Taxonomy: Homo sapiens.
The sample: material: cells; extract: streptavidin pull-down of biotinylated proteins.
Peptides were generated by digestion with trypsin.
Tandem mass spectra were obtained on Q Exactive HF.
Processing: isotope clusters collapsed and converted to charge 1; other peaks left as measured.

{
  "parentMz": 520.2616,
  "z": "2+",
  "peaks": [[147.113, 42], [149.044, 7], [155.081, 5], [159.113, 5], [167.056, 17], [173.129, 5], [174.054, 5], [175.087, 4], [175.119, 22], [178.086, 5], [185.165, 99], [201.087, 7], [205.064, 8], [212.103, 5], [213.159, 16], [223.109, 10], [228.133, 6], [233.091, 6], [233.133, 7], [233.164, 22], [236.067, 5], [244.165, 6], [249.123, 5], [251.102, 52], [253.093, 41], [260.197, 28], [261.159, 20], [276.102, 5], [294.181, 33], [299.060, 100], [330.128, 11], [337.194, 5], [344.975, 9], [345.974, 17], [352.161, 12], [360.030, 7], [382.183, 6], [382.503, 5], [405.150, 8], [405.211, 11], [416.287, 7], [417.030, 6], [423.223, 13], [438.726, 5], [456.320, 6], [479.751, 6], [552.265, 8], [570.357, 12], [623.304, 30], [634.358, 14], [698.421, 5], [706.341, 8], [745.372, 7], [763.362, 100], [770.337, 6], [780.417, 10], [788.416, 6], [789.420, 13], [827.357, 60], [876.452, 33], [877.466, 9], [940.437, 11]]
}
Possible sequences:
1. VLGM[+15.9949]AEEFK: almost certain
Elemental formula: C46H74N10O15S; Matched intensity: 43%; Bonds covered: 8 of 8; Precursor neutral mass: 1038.509 Da; Cleavage: one end was not made by the enzyme; Order taken from the database: none
Labelled peaks:
- 763.362: y7-CH4SO
- 185.165: a2
- 827.357: y7
- 147.113: y1
- 294.181: y2
- 623.304: y5
- 213.159: b2
- 423.223: y3
- 405.211: y3-H2O
- 330.128: int AEE
- 940.437: y8
- 706.341: y6-CH4SO
- 552.265: y4
- 770.337: y6
- 276.102: int GM[+15.9949]A